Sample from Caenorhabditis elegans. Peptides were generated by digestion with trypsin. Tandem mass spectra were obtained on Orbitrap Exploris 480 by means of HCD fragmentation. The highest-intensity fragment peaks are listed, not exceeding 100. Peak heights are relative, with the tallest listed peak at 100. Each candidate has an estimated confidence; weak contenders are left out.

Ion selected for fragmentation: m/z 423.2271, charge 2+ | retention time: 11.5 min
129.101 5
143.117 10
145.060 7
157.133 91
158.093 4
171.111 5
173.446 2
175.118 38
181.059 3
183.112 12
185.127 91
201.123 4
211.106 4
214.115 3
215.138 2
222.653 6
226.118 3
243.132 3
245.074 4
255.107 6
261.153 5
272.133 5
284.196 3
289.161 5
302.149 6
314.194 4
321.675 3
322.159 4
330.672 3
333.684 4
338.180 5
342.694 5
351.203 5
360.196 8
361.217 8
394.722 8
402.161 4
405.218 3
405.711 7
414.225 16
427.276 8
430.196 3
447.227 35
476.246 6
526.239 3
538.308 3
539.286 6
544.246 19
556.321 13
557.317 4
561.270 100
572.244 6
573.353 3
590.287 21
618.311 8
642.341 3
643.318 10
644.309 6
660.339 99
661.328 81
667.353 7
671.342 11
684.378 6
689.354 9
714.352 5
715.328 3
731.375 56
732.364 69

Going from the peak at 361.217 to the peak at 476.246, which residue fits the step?
Spacing 115.029 -> aspartate (D), residue mass 115.027.

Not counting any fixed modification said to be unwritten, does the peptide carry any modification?
No, nothing to report.

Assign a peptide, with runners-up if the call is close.
IAANDVSR (0.99)

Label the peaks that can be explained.
  157.133 a2+
  158.093 y1-NH3+
  175.118 y1+
  185.127 b2+
  322.159 y6-H2O++
  361.217 y3+
  414.225 precursor-H2O++
  476.246 y4+
  590.287 y5+
  643.318 y6-H2O+
  644.309 y6-NH3+
  661.328 y6+
  671.342 b7+
  714.352 y7-H2O+
  715.328 y7-NH3+
  732.364 y7+

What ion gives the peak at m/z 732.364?
m/z 732.364 is due to y7+, that is, the last 7 residues (AANDVSR), charge 1+.

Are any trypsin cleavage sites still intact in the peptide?
Missed cleavages: none.

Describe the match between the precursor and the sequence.
The error is -0.7 ppm, given a calculated m/z of 423.2274.